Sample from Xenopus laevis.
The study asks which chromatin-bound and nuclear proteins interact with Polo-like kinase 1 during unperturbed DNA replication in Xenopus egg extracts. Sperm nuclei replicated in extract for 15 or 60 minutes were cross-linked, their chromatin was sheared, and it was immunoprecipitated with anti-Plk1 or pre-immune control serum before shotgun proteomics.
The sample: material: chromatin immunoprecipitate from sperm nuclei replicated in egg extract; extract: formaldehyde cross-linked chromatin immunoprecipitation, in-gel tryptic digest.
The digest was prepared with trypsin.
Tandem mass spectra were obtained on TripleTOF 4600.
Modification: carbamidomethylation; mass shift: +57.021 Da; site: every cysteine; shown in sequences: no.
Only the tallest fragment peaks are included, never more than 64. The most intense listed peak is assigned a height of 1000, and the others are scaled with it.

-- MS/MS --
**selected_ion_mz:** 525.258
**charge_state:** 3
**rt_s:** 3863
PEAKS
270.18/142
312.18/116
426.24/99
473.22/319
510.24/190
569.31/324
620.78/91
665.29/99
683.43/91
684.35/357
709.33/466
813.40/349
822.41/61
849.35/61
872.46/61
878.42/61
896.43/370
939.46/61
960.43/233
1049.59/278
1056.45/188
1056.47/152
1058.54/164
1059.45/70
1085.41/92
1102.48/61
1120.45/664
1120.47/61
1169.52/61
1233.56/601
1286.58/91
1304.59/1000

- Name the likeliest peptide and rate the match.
  #1 GVIALCM[Oxidation]EDGSIHR (confidence 99%)

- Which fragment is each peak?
  312.18 is y(2), 569.31 is y(5), 684.35 is y(6), 813.40 is y(7), 960.43 is y(8), 1120.45 is y(9), 1304.59 is y(11), 709.33 is y(12)^2, 473.22 is y(12)^3, 270.18 is b(3), 1056.45 is y(9)-CH4SO, 1286.58 is y(11)-H2O